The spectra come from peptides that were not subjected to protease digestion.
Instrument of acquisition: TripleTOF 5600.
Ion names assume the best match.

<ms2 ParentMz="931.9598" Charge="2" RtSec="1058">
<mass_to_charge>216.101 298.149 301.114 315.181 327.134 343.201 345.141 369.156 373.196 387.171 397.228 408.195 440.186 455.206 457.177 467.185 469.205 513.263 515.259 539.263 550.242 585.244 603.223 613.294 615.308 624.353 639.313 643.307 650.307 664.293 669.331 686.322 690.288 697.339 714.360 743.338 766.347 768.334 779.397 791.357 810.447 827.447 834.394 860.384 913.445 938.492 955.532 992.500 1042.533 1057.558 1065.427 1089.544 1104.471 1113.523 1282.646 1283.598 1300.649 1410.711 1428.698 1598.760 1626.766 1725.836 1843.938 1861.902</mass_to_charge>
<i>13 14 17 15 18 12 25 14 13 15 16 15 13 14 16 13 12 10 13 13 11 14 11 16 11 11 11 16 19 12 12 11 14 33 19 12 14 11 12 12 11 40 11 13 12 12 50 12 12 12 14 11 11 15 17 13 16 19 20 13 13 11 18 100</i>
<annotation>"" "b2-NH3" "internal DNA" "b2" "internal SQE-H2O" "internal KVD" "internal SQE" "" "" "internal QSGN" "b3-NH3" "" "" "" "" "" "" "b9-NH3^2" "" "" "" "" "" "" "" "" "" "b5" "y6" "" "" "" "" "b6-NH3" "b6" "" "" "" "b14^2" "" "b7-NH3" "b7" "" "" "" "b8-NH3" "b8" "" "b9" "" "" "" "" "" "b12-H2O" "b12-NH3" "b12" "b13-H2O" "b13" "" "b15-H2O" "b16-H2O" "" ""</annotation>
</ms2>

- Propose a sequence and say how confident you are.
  {"WKVDNALQSGNSQESVT": "99%"}

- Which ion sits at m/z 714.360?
  Ion: b6. m/z: 714.360. Corresponds to the first 6 residues (WKVDNA), charge 1+.

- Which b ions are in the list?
  b2, b5, b6, b7, b8, b9, b12, b13 and b14.